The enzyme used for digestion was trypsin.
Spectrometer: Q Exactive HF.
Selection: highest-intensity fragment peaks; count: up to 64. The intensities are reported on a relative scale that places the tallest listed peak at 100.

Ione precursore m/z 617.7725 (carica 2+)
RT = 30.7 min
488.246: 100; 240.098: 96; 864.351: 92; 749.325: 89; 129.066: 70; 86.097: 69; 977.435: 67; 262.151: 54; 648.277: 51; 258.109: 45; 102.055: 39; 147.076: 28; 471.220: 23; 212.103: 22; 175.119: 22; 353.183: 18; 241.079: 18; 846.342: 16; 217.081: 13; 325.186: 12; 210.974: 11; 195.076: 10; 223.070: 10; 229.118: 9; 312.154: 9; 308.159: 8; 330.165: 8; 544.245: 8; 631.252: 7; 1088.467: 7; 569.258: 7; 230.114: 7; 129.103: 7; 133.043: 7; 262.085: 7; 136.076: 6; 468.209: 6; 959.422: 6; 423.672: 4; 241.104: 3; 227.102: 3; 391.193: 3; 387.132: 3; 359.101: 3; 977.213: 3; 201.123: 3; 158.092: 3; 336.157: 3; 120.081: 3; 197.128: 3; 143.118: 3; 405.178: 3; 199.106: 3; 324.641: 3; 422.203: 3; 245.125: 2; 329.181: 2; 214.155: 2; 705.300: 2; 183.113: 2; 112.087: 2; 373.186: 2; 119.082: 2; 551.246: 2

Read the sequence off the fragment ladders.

For precursor m/z 617.7725 and charge 2+: neutral mass 1233.530 Da.

The y ladder begins at 19.018 (water plus a proton) and is read from the C-terminus:
y1 175.119: +156.101 = R
y2 262.151: +87.032 = S
y3 391.193: +129.042 = E
y4 488.246: +97.053 = P
y5 648.277: +160.031 = C(+57.02)
y6 749.325: +101.048 = T
y7 864.351: +115.026 = D
y8 977.435: +113.084 = L/I
Mass difference, last y ion to MH+: 257.10 = maybe A + W, or C(+57.02) + P, or E + Q; order not shown

Together the steps give <gap 257.10>LDTC(+57.02)PESR, with each open stretch written as its mass. L = Leu or Ile.

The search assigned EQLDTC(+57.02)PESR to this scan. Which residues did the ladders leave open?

EQ accounts for the 257.10 gap (calc. 257.101).
Peptide mass: 1233.530 Da (calculated).

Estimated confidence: 0.99
Fragment ions:
m/z 175.119: y(1)
m/z 262.151: y(2)
m/z 391.193: y(3)
m/z 488.246: y(4)
m/z 648.277: y(5)
m/z 324.641: y(5)^2
m/z 749.325: y(6)
m/z 864.351: y(7)
m/z 977.435: y(8)
m/z 258.109: b(2)
m/z 158.092: y(1)-17
m/z 245.125: y(2)-17
m/z 373.186: y(3)-18
m/z 471.220: y(4)-17
m/z 631.252: y(5)-17
m/z 846.342: y(7)-18
m/z 423.672: y(7)-18^2
m/z 959.422: y(8)-18
m/z 1088.467: y(9)-17
m/z 544.245: y(9)-18^2
m/z 240.098: b(2)-18
m/z 241.079: b(2)-17
m/z 353.183: b(3)-18
m/z 468.209: b(4)-18
m/z 569.258: b(5)-18
m/z 102.055: a(1)
m/z 230.114: a(2)
m/z 199.106: int PE-28
m/z 201.123: int LD-28
m/z 217.081: int DT
m/z 227.102: int PE
m/z 229.118: int LD
m/z 262.085: int TC(+57.02)
m/z 312.154: int LDT-18
m/z 330.165: int LDT
m/z 387.132: int C(+57.02)PE
m/z 86.097: imm(L/I)
m/z 112.087: imm(R-17)
m/z 133.043: imm(C(cam))